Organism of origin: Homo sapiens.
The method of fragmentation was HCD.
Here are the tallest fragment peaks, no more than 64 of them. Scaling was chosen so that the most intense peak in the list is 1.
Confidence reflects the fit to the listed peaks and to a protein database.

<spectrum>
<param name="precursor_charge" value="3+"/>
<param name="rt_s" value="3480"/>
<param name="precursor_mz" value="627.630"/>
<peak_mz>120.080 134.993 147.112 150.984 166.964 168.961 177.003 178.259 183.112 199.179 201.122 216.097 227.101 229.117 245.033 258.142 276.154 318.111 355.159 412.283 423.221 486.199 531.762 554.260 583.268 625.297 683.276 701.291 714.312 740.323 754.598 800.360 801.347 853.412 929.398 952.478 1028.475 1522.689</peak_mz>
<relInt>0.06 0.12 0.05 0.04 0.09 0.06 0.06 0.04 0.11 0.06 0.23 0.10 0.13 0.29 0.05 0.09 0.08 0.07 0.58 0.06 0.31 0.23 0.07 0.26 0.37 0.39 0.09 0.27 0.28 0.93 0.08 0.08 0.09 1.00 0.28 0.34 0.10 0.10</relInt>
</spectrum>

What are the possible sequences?
LDPEQMSQVLDAMFEK [firm]

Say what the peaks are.
120.080 = imm. F; 147.112 = y1; 201.122 = a2; 216.097 = internal-SQ; 227.101 = internal-PE; 229.117 = b2; 258.142 = y2-H2O; 276.154 = y2; 318.111 = internal-DAM; 355.159 = internal-PEQ; 423.221 = y3; 486.199 = internal-PEQM; 531.762 = y9-H2O++; 554.260 = y4; 583.268 = b5; 625.297 = y5; 701.291 = internal-PEQMSQ; 714.312 = b6; 740.323 = y6; 801.347 = b7; 853.412 = y7; 929.398 = b8; 952.478 = y8; 1028.475 = b9

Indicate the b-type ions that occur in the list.
b2, b5, b6, b7, b8 and b9.

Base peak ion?
m/z 853.412 is assigned as y7, that is, the last 7 residues (LDAMFEK), charge 1+.